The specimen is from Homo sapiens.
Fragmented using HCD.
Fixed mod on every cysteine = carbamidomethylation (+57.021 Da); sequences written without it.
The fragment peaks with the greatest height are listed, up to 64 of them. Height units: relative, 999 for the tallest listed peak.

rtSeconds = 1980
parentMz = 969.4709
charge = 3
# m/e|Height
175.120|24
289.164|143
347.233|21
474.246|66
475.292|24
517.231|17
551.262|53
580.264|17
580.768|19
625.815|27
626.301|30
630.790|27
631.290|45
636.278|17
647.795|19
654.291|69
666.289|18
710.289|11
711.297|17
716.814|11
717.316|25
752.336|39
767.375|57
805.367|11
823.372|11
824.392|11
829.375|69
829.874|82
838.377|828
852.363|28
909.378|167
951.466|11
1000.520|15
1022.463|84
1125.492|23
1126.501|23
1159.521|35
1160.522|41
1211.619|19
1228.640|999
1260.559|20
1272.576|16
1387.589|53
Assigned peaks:
ion	m/z
y(1)	175.120
y(2)	289.164
y(4)	551.262
y(10)^2+	580.264
y(10)^2+ iso1	580.768
y(11)^2+	630.790
y(5)	666.289
y(13)^2+	716.814
y(14)^2+	752.336
y(16)-H2O^2+	829.375
y(16)-H2O^2+ iso1	829.874
y(16)^2+	838.377
y(7)	852.363
y(8)	909.378
y(9)	1022.463
y(10)	1159.521
y(10) iso1	1160.522
Peptide candidates: {"LTIDDGIFEVKATAGDTHLGGEDFDNR": "very likely, 90%"}
Elemental formula: C125H192N34O46; Precursor error: +6.1 ppm; Intensity explained: 50%; Bonds covered: 12 of 26; Precursor neutral mass: 2905.391 Da; Stretches of unproven order: L1-K11, A12-T13, G15-D16, G21-E22, F24-D25